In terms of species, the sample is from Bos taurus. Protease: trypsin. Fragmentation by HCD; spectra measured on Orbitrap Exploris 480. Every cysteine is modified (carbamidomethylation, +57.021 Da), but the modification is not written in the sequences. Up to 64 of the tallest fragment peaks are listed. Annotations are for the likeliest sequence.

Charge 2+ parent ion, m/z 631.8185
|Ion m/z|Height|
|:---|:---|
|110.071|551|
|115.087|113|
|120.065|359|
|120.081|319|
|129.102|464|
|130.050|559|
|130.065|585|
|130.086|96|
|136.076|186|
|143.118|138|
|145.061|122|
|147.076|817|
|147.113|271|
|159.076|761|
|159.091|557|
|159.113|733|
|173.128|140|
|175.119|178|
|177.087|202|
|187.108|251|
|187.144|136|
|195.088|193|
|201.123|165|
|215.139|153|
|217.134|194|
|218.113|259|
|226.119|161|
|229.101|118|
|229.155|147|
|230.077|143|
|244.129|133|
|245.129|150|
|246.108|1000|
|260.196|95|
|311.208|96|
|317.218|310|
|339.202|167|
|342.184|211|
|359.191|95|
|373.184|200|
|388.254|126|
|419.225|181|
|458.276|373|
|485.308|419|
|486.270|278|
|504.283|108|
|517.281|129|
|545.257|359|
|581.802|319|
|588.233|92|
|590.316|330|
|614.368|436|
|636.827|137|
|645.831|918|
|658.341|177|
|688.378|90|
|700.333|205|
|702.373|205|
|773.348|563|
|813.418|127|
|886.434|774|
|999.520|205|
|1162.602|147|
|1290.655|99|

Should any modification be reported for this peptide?
No reportable modification.

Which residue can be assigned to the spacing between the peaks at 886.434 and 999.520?
Gap 113.086: leucine or isoleucine (L/I), residue mass 113.084.

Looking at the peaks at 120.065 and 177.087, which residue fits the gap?
It works out to 57.022, which fits glycine (G) (residue mass 57.021).

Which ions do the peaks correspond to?
120.07: y1 +T, 177.09: y2 +G, 187.11: b2 +SV, 545.26: b5 +DKD, 773.35: b7 +PM, 886.43: b8 +L, 999.52: b9 +L, 159.08: y2-H2O, 246.11: y3-H2O, 359.19: y4-H2O, 159.11: a2, 342.18: internal-PML

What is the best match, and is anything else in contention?
SVDKDPMLLSGT [near certain]

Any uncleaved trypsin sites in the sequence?
1, after K4.

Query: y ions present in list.
y1 and y2.